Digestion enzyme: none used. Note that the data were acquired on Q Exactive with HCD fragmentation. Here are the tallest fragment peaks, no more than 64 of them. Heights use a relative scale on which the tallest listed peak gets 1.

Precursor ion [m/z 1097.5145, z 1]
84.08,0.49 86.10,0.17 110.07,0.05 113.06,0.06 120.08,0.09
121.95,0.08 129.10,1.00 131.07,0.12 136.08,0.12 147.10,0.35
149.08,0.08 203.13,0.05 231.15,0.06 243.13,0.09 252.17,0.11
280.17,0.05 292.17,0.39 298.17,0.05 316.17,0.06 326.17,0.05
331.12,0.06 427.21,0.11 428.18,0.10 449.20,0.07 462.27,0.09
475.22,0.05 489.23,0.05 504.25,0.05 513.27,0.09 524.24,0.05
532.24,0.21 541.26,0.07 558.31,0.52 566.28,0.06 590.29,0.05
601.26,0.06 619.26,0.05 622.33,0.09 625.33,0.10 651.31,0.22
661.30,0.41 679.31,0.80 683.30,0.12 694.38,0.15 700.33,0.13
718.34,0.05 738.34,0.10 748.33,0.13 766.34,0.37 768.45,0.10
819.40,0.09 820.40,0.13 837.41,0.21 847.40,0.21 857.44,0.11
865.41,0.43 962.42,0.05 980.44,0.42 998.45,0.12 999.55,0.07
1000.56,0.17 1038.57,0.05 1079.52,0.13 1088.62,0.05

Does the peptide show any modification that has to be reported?
Yes, the peptide bears cyclisation to pyroglutamate on the N-terminus.

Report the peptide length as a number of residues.
It has 9 residues.

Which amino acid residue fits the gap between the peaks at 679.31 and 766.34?
With a residue mass of 87.03, serine (S) matches the gap of 87.03.

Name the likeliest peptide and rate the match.
(-17.03)-QEYKFSVDV
How sure: 0.99

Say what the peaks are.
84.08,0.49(imm K-NH3) 86.10,0.17(?) 110.07,0.05(?) 113.06,0.06(?) 120.08,0.09(imm F)
121.95,0.08(?) 129.10,1.00(?) 131.07,0.12(?) 136.08,0.12(imm Y) 147.10,0.35(?)
149.08,0.08(?) 203.13,0.05(?) 231.15,0.06(?) 243.13,0.09(?) 252.17,0.11(?)
280.17,0.05(?) 292.17,0.39(?) 298.17,0.05(?) 316.17,0.06(?) 326.17,0.05(?)
331.12,0.06(?) 427.21,0.11(?) 428.18,0.10(?) 449.20,0.07(internal FSVD) 462.27,0.09(internal KFSV)
475.22,0.05(?) 489.23,0.05(?) 504.25,0.05(a4) 513.27,0.09(?) 524.24,0.05(?)
532.24,0.21(b4) 541.26,0.07(?) 558.31,0.52(?) 566.28,0.06(y5) 590.29,0.05(?)
601.26,0.06(?) 619.26,0.05(?) 622.33,0.09(?) 625.33,0.10(?) 651.31,0.22(a5)
661.30,0.41(b5-H2O) 679.31,0.80(b5) 683.30,0.12(?) 694.38,0.15(y6) 700.33,0.13(?)
718.34,0.05(?) 738.34,0.10(a6) 748.33,0.13(b6-H2O) 766.34,0.37(b6) 768.45,0.10(?)
819.40,0.09(?) 820.40,0.13(?) 837.41,0.21(a7) 847.40,0.21(b7-H2O) 857.44,0.11(y7)
865.41,0.43(b7) 962.42,0.05(b8-H2O) 980.44,0.42(b8) 998.45,0.12(?) 999.55,0.07(?)
1000.56,0.17(?) 1038.57,0.05(?) 1079.52,0.13(?) 1088.62,0.05(?)

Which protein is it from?
U5 small nuclear ribonucleoprotein 200 kDa helicase (SNRNP200, O75643), residues 2118 to 2126.

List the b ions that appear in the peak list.
b4, b5, b6, b7 and b8.

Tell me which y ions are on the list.
y5, y6 and y7.

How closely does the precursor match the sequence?
We calculate m/z 1097.5150, so the error is -0.4 ppm.